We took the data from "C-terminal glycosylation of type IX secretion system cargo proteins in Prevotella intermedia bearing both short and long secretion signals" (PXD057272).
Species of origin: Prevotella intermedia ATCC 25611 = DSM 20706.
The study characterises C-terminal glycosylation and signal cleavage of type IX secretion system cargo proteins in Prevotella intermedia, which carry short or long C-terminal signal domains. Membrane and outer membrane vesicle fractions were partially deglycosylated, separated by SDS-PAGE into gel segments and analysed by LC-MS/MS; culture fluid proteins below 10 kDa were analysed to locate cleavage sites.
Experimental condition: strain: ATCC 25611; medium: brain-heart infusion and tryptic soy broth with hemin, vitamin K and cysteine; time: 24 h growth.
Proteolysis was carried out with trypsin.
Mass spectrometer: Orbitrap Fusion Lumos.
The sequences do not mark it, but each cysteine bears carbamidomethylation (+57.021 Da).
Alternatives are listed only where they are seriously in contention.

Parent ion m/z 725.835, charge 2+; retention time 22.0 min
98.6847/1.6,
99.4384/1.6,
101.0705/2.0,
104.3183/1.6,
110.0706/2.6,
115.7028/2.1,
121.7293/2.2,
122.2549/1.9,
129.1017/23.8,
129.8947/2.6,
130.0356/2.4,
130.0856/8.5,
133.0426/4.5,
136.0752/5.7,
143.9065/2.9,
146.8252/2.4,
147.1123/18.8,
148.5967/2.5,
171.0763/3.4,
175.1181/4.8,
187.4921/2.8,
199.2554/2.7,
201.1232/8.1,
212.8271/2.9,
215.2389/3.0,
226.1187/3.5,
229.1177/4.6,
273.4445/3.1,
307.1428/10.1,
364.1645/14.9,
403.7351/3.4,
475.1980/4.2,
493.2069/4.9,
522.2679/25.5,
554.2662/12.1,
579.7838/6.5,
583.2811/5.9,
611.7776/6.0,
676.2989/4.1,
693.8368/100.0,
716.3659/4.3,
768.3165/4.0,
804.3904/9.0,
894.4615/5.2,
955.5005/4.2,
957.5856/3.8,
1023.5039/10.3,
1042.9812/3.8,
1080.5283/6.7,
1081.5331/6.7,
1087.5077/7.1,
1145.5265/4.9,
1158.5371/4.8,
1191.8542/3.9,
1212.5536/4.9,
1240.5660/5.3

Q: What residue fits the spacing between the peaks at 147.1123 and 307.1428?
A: Difference 160.0305, in line with cysteine (C) with carbamidomethylation (residue mass 160.0306).

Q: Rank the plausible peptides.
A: VEDM(ox)RPTLEGCK (0.99)

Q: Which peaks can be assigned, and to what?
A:
parent-CH4SO++ 693.8368
y9-CH4SO++ 522.2679
y1-H2O 129.1017
y1 147.1123
y3 364.1645
y9++ 554.2662
b9-CH4SO 1023.5039
y2 307.1428
y7 804.3904
y1-NH3 130.0856
a2 201.1232
b9 1087.5077
b10-CH4SO M+1 1081.5331
b10-CH4SO 1080.5283
y10-CH4SO++ 579.7838
y10++ 611.7776
b5-CH4SO 583.2811
b11-CH4SO 1240.5660
b8-CH4SO 894.4615
y4 493.2069
b2 229.1177
imm(C(cam)) 133.0426
y4-H2O 475.1980
y11++ 676.2989

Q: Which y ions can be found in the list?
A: y1, y2, y3, y4, y7, y9, y10 and y11.

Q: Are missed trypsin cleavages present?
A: Missed cleavages: none.